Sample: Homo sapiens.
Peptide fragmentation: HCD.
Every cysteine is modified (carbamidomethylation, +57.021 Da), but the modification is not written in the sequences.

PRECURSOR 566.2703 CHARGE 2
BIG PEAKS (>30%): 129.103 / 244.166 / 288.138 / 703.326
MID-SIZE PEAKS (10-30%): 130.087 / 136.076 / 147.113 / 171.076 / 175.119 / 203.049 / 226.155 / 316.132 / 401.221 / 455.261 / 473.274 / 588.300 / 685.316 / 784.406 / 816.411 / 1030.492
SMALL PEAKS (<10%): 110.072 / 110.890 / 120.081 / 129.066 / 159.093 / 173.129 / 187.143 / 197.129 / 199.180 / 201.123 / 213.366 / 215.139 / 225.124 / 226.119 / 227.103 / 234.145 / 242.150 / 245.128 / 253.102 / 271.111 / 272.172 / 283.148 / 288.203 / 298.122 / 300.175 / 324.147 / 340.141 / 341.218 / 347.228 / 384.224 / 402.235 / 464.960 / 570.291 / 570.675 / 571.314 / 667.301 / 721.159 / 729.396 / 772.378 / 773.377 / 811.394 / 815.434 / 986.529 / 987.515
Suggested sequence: [Acetyl]-CLLDDAGTPK
Estimated probability: 99%
Runners-up: none
Mods: acetylation on the N-terminus
Molecular formula: C47H78N12O18S
Error: -1.5 ppm
Matched intensity: 65%
Bond coverage: 8 of 9
Protein: HLA class II histocompatibility antigen, DM beta chain (HLA-DMB, P28068)
Protein positions: 29-38
Organism: Homo sapiens
Neutral mass: 1130.526 Da
Peak assignments:
| m/z | ion |
|---|---|
| 147.11 | y1 |
| 244.17 | y2 |
| 402.24 | y4 |
| 473.27 | y5 |
| 588.30 | y6 |
| 703.33 | y7 |
| 816.41 | y8 |
| 203.05 | b1 |
| 316.13 | b2 |
| 129.10 | y1-H2O |
| 130.09 | y1-NH3 |
| 226.16 | y2-H2O |
| 384.22 | y4-H2O |
| 455.26 | y5-H2O |
| 570.29 | y6-H2O |
| 685.32 | y7-H2O |
| 298.12 | b2-H2O |
| 288.14 | a2 |
| 401.22 | a3 |
| 129.07 | int(AG) |